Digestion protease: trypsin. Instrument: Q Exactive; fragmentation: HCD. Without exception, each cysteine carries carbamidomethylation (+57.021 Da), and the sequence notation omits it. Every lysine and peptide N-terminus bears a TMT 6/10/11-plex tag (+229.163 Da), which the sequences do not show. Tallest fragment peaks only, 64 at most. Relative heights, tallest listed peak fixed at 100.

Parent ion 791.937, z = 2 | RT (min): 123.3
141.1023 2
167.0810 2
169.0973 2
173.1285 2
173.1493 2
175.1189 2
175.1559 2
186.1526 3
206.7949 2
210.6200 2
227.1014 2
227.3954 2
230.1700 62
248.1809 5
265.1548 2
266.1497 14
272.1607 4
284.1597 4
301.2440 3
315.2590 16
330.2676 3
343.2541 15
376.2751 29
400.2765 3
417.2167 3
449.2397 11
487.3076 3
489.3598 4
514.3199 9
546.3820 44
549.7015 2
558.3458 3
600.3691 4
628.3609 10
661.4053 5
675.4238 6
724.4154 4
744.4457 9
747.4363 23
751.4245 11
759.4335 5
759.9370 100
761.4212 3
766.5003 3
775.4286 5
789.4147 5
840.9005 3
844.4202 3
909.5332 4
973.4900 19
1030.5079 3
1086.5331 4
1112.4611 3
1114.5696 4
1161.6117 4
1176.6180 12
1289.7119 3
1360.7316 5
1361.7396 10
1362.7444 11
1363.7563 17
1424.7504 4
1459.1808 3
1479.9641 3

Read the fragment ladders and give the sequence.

The precursor's neutral mass is 1581.859 Da, given m/z 791.937 and charge 2+.

The y ladder begins at 19.018 (water plus a proton) and is read from the C-terminus:
y1 376.2751: +357.2573 = K(+229.16)
y2 489.3598: +113.0847 = L/I
y3 546.3820: +57.0222 = G
y4 661.4053: +115.0233 = D
Taking the last y ion from MH+ leaves 921.46 = an unread stretch

From a start of one proton (1.007), the b ions read from the N-terminal end:
b1 343.2541: +342.2468 = L/I with the terminal +229.16
b2 400.2765: +57.0224 = G
b3 514.3199: +114.0434 = N
b4 628.3609: +114.0410 = N
b5 775.4286: +147.0677 = F

The complement of y 661.4053 lies 147.04 from b 775.4286: M(+15.99)

The spectrum is assigned to IGNNFM[Oxidation]DGLK, calculated mass 1581.859 Da. The masses do not tell L from I, so that choice is not read from the ladders.

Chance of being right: 99%
Peak labels: p-CH4SO 2+ = 759.9370, whole tag = 230.1700, y3 = 546.3820, y1 = 376.2751, a5 = 747.4363, b7-CH4SO = 973.4900, a1 = 315.2590, b1 = 343.2541, y9-CH4SO = 1176.6180, b4 = 628.3609, b3 = 514.3199, y5-CH4SO = 744.4457, b5 = 775.4286, y4 = 661.4053, a4 = 600.3691, y2 = 489.3598, b8-CH4SO = 1030.5079, b2 = 400.2765